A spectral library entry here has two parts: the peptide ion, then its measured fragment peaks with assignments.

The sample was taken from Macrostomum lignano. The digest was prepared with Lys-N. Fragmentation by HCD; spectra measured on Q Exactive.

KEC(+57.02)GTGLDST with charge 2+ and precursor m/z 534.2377
101.072 6
101.108 4 a(1)
102.056 12 y(1)-18
110.072 17
115.087 4
116.071 5
120.066 31 y(1)
129.066 4
129.103 100
130.050 5
130.087 15
136.076 5
143.118 6
147.113 16
171.077 29
171.113 5
175.072 6
189.087 20 y(2)-18
203.067 9
207.098 16 y(2)
240.135 9 b(2)-18
244.093 6
258.145 4 b(2)
260.197 6
268.093 5
286.104 14
304.114 7 y(3)-18
319.108 5 C(+57.02)GT internal
418.176 4 b(3)
489.213 4
576.245 4 b(5)
599.355 5
633.267 12 b(6)
718.357 5 a(7)
728.337 4 b(7)-18
746.352 10 b(7)
802.432 6
825.373 6
861.379 19 b(8)
873.469 7
Confidence in the match: near certain

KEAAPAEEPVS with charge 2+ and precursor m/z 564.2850
101.072 13
102.056 34 imm E
106.051 12 y(1)
110.072 44
112.051 15
115.087 13
116.071 18
120.081 19
129.103 100
130.050 11
133.043 8
136.076 17
141.103 8
155.118 8
156.077 8
169.098 10
169.134 57
173.092 8
175.119 10
197.129 43
201.088 7
202.072 10
205.119 7 y(2)
226.119 7
227.103 13
233.165 8
240.135 9 b(2)-18
258.145 9 b(2)
259.093 10
298.140 14 PAE internal
302.172 36 y(3)
302.682 10
329.182 7 b(3)
400.220 21 b(4)
413.702 7 b(8)^2
427.183 28 PAEE internal
568.310 17 b(6)
697.353 25 b(7)
808.387 10 b(8)-18
826.396 88 b(8)
Confidence in the match: near certain